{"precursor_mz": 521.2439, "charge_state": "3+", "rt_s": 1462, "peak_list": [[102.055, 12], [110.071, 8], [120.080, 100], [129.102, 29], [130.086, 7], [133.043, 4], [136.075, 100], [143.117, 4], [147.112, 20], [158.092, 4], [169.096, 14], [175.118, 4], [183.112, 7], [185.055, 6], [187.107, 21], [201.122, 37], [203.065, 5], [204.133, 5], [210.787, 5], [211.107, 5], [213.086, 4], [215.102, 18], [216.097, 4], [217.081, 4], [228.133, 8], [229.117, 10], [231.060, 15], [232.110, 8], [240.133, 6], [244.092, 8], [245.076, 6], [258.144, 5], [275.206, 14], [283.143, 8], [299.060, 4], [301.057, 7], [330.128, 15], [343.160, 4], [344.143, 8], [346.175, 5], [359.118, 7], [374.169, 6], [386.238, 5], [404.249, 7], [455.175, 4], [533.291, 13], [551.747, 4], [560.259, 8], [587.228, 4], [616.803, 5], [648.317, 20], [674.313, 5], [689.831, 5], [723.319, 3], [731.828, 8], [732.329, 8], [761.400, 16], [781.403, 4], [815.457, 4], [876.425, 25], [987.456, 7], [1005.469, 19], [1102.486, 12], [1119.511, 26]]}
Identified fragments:
* 102.055 = Imm-E
* 129.102 = y1-H2O
* 130.086 = y1-NH3
* 147.112 = y1
* 187.107 = a2
* 215.102 = b2
* 258.144 = y4-H2O^2+
* 275.206 = y2
* 330.128 = b3
* 343.160 = int. DLN
* 344.143 = int. DDL
* 359.118 = int. NED
* 386.238 = y3-H2O
* 404.249 = y3
* 533.291 = y4
* 551.747 = y9-NH3^2+
* 560.259 = y9^2+
* 616.803 = y10^2+
* 648.317 = y5
* 674.313 = y11^2+
* 723.319 = y12-NH3^2+
* 731.828 = y12^2+
* 732.329 = y12^2+ 13C
* 761.400 = y6
* 876.425 = y7
* 987.456 = y8-H2O
* 1005.469 = y8
* 1102.486 = y9-NH3
* 1119.511 = y9
Call: VDDLNEDLDEEKK
Chance of being right: 99%
PTMs: none
Molecular formula: C64H104N16O29
Calculated monoisotopic mass: 1560.7155 Da
Mass error: -3.6 ppm
Bond coverage: 12 of 12
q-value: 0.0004
Measured neutral mass: 1560.710 Da

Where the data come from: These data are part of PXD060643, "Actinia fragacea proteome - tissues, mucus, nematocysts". Taxonomy: Actinia fragacea. Recorded for this sample: extract: SDT buffer protein extract, trypsin digest. The enzyme used for digestion was trypsin. Run on Q Exactive HF, fragmented with HCD.